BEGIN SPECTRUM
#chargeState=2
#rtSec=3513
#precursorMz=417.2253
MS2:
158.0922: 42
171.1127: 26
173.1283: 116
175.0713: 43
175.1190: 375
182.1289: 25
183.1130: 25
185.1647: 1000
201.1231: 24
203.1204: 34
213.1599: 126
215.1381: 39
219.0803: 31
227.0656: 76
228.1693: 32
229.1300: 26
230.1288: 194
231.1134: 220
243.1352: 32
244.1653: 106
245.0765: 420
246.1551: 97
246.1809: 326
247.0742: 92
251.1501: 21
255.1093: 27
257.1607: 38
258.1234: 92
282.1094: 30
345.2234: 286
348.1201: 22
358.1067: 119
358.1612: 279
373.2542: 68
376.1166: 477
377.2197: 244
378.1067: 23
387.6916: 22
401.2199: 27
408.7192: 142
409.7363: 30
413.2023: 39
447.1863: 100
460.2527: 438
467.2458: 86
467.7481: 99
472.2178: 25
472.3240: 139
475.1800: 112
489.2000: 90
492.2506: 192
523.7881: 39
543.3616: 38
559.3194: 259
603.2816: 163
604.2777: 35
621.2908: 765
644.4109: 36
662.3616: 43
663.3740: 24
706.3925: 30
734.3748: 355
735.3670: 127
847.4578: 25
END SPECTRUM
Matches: {"VIEDMVK": "98%"}
Molecular formula: C36H64N8O12S
Monoisotopic mass: 832.4364 Da
Precursor error: -0.5 ppm
Bond coverage: 5 of 6
Observed mass: 832.436 Da
Annotation: 185.1647 a2; 213.1599 b2; 228.1693 y2-H2O; 246.1809 y2; 358.1067 int EDM-H2O; 358.1612 int IED; 376.1166 int EDM; 377.2197 y3; 489.2000 int IEDM; 492.2506 y4; 603.2816 y5-H2O; 621.2908 y5; 734.3748 y6
Probably mixed in: QFVDVAR (2+, m/z 417.73): 175.1190 y1; 246.1551 y2; 345.2234 y3; 460.2527 y4; 559.3194 y5; 706.3925 y6

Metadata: Sample: Pseudomonas aeruginosa PAO1. Digestion of the proteins employed trypsin. Mass spectrometer: Q Exactive.